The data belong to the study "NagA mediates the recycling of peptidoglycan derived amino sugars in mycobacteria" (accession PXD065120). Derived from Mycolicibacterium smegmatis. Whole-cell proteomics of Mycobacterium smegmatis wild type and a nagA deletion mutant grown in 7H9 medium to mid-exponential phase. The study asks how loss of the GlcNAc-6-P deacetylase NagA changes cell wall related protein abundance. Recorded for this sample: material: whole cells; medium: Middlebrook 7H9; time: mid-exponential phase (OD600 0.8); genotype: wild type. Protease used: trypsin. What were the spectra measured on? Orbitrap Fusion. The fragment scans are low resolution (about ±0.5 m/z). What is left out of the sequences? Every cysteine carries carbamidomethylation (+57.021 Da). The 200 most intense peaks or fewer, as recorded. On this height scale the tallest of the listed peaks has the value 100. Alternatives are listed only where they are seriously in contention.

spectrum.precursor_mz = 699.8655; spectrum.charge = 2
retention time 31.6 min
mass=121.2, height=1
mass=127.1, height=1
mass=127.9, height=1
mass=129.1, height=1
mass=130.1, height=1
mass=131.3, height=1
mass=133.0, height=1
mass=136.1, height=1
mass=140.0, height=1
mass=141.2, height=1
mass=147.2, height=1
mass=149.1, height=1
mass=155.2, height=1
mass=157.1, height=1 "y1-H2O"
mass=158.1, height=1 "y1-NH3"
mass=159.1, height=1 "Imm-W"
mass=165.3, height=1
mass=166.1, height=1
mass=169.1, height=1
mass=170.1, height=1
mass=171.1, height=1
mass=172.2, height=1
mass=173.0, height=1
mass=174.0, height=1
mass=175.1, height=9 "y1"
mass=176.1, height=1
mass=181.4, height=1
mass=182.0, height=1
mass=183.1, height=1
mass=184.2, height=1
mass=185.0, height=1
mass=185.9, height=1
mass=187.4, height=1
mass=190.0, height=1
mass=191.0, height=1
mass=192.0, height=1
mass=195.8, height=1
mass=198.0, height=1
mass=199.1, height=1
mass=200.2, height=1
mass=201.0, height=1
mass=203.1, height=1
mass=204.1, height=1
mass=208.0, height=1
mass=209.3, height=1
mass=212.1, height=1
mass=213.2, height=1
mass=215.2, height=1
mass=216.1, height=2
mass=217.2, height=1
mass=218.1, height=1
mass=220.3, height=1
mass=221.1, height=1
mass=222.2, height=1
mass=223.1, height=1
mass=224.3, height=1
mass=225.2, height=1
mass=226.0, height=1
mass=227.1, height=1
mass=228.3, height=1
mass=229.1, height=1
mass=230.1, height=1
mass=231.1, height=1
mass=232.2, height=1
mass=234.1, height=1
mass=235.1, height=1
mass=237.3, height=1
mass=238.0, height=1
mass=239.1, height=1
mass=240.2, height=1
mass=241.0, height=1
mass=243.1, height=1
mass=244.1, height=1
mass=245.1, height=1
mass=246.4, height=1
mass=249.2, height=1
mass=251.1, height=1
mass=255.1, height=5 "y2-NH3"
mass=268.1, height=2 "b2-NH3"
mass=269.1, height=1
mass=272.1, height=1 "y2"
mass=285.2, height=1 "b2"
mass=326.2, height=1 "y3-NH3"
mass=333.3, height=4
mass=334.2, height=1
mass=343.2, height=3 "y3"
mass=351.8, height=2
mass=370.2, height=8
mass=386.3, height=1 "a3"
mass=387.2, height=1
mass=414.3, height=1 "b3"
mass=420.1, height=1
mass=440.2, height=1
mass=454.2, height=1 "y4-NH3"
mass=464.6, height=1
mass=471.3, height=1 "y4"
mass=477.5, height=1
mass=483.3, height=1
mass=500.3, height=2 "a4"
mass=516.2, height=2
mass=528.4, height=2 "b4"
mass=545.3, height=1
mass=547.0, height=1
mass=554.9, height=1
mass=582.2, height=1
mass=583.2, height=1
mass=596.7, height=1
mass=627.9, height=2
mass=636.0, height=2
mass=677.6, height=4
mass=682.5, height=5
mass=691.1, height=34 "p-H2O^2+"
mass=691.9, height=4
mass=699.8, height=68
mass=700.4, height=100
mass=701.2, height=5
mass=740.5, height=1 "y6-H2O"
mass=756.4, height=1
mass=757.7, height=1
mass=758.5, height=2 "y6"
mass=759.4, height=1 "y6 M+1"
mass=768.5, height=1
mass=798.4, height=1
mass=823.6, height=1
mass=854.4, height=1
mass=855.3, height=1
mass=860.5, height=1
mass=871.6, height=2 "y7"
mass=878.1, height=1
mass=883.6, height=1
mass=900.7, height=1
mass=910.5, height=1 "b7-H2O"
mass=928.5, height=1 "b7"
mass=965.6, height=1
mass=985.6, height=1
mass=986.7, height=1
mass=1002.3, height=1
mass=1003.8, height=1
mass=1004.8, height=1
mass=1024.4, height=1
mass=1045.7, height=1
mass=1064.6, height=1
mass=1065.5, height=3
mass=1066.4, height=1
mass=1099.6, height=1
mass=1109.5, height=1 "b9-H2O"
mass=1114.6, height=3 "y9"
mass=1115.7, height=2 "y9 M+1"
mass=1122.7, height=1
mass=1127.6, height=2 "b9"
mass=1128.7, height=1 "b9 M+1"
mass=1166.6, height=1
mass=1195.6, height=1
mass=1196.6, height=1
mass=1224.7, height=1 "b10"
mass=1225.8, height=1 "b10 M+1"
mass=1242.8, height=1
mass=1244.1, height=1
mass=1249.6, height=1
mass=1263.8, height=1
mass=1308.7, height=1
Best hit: QRENLTWQAPR
Conf.: 0.99
PTMs: none
Molecular formula: C60H95N21O18
Calculated monoisotopic mass: 1397.7164 Da
Mass error: +0.0 ppm
Intensity explained: 23%
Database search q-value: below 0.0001
From protein: Pup deamidase/depupylase (dop, A0QZ49)
Precursor neutral mass: 1397.716 Da